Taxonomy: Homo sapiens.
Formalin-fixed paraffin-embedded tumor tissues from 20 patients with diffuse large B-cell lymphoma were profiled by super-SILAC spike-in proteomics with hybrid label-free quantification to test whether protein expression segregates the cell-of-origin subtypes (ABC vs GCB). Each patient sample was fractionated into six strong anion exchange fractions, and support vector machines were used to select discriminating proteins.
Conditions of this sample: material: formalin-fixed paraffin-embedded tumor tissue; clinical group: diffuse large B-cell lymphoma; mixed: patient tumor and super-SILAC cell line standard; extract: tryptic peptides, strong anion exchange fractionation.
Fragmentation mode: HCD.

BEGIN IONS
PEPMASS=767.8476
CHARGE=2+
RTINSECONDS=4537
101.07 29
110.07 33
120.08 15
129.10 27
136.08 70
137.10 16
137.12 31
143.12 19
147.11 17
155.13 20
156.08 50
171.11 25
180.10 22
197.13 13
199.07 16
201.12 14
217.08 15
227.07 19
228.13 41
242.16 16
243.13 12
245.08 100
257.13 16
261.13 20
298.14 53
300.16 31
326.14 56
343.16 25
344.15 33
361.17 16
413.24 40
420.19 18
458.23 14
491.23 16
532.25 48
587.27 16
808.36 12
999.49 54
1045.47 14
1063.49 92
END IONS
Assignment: EDVQPGTGM[Oxidation]LAYTH (very high, 99%)
Mods: oxidation on M9
Intensity explained: 65%
From protein: Dol-P-Man:Man(7)GlcNAc(2)-PP-Dol alpha-1,6-mannosyltransferase (ALG12, Q9BV10)
Residues: 418-431
Precursor neutral mass: 1533.681 Da
Order not shown by the fragments: E1-D2, P5-T7, G8-L10
Ions assigned: 101.07 (Imm-Q), 110.07 (Imm-H), 136.08 (Imm-Y), 156.08 (y1), 217.08 (a2), 227.07 (b2-H2O), 228.13 (int(VQ)), 245.08 (b2), 257.13 (y2), 261.13 (int(M[Oxidation]L)), 326.14 (b3-H2O), 343.16 (int(DVQ)), 344.15 (b3), 420.19 (y3), 491.23 (y4), 532.25 (y10^2), 587.27 (y11-H2O^2), 808.36 (y7), 999.49 (y10-CH4SO), 1045.47 (y10-H2O), 1063.49 (y10)